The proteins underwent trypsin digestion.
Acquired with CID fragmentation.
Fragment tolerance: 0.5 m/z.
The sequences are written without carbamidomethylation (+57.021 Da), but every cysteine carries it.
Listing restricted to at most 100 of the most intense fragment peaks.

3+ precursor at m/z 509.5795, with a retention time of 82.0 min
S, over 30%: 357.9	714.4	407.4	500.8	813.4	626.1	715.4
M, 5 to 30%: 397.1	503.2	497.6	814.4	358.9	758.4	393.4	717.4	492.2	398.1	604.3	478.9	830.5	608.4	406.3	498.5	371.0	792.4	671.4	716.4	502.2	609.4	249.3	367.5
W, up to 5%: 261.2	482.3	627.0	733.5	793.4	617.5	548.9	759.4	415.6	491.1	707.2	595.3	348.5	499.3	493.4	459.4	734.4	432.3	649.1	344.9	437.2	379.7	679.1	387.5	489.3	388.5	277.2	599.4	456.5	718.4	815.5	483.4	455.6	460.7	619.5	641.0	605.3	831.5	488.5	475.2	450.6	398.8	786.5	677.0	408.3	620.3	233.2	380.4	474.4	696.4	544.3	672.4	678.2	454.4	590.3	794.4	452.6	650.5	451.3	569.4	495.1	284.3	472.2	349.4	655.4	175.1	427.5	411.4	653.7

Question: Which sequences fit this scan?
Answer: HCSLTDVPDDVLR
Posterior probability: 0.98

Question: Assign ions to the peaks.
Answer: 357.9 = y(6)^2 or b(6)^2 | 407.4 = y(7)^2 or b(7)^2 | 502.2 = y(4) | 714.4 = y(6) or b(6) | 813.4 = y(7) or b(7)

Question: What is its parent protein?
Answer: Protein lap4 (CGI_10025025, K1QIL3), residues 22 to 34.

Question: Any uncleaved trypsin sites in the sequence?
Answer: There are none.